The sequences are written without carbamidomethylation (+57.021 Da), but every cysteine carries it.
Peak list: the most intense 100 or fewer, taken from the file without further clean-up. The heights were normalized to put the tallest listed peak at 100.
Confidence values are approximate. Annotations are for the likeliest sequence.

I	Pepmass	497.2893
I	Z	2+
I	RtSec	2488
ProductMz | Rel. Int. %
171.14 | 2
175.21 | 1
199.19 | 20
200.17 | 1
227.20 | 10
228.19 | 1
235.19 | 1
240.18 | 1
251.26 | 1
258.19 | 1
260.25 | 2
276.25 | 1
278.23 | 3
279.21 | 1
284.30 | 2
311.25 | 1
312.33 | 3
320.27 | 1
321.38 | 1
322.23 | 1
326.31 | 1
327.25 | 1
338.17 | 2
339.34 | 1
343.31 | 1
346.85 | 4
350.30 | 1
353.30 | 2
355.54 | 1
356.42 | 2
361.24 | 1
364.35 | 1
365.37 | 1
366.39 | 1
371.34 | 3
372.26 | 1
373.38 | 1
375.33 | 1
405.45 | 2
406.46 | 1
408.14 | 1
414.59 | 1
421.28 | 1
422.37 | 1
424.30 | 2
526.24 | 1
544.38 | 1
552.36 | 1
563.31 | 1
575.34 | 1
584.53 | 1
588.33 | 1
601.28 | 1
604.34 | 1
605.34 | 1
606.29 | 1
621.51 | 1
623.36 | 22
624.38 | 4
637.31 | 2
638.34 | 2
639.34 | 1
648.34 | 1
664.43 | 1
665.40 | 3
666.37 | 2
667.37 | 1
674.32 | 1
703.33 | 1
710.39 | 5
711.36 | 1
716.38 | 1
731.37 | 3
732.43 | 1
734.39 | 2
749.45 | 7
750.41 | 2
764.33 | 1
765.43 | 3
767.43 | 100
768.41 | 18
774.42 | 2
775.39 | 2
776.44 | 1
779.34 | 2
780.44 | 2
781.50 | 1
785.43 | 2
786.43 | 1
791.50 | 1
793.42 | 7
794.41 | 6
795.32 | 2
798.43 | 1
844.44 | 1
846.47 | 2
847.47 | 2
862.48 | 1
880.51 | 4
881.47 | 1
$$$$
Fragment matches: 199.19 (a2), 227.20 (b2), 260.25 (y2), 312.33 (y5++), 371.34 (b4), 372.26 (b4 iso1), 623.36 (y5), 624.38 (y5 iso1), 710.39 (y6), 711.36 (y6 iso1), 734.39 (b7), 749.45 (y7-H2O), 750.41 (y7-H2O iso1), 767.43 (y7), 768.41 (y7 iso1), 847.47 (b8), 880.51 (y8), 881.47 (y8 iso1)
Plausible peptides: {"IIGSPEHLK": 0.99}
Precursor mass error: -1.4 ppm
Share of listed intensity explained: 63%
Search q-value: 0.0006
Precursor neutral mass: 992.564 Da

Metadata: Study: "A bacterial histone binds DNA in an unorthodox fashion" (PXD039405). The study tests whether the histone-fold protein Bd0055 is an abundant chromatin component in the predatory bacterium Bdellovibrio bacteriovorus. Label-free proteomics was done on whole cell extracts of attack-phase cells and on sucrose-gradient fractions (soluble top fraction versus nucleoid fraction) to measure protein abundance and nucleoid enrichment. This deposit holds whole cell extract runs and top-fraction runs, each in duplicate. The sample: organism: Bdellovibrio bacteriovorus; material: cells; extract: sucrose gradient top fraction (soluble cytosolic proteins); method: LTQ Orbitrap Velos, CID, 120 min stepped gradient. The protease here was trypsin. How were the ions fragmented? By CID. Fragment m/z values are accurate only to about 0.5.